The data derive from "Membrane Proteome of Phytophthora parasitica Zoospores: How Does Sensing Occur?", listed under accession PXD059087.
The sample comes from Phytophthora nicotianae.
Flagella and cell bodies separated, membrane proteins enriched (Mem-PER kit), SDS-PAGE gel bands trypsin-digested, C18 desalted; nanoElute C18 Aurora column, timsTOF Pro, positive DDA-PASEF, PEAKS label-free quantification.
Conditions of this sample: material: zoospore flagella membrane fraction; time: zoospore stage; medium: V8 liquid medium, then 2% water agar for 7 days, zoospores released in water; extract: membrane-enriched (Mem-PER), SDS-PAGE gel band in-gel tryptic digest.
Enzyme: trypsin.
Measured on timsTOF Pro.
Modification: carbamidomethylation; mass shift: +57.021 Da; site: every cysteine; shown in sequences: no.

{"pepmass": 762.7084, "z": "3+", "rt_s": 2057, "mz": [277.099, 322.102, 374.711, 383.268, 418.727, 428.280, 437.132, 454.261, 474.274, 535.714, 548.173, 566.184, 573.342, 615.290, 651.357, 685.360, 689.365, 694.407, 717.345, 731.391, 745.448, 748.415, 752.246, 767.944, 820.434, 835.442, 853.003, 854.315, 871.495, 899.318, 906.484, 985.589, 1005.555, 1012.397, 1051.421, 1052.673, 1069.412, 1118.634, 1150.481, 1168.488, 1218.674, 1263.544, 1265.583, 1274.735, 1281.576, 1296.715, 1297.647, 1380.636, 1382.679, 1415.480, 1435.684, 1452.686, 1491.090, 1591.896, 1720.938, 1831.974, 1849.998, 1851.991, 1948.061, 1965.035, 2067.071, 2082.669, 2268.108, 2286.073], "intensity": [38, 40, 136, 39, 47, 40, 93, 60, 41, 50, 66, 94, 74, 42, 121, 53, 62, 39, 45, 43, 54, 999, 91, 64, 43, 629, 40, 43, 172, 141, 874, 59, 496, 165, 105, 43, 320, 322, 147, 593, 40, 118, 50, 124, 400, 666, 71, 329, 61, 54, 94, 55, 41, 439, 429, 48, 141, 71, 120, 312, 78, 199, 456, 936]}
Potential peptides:
1. M[+31.9898]GTDEEGFIGVLVASPPEHLR (highly likely, 90%)
PTMs: dioxidation on M1; Molecular formula: C99H156N26O34S; Calculated mass: 2285.0998 Da; Error: +1.6 ppm; Matched intensity: 67%
Fragment matches: 322.102 [b(3)]; 374.711 [y(6)++]; 383.268 [internal-IGVL]; 437.132 [b(4)]; 548.173 [b(5)-H2O]; 566.184 [b(5)]; 651.357 [y(5)]; 694.407 [y(13)++]; 731.391 [y(6)-NH3]; 748.415 [y(6)]; 752.246 [b(7)]; 767.944 [y(14)++]; 835.442 [y(7)]; 899.318 [b(8)]; 906.484 [y(8)]; 1005.555 [y(9)]; 1012.397 [b(9)]; 1051.421 [b(10)-H2O]; 1069.412 [b(10)]; 1118.634 [y(10)]; 1150.481 [b(11)-H2O]; 1168.488 [b(11)]; 1263.544 [b(12)-H2O]; 1274.735 [y(12)]; 1281.576 [b(12)]; 1380.636 [b(13)]; 1591.896 [y(15)]; 1720.938 [y(16)]; 1831.974 [y(17)-H2O]; 1849.998 [y(17)]; 1965.035 [y(18)]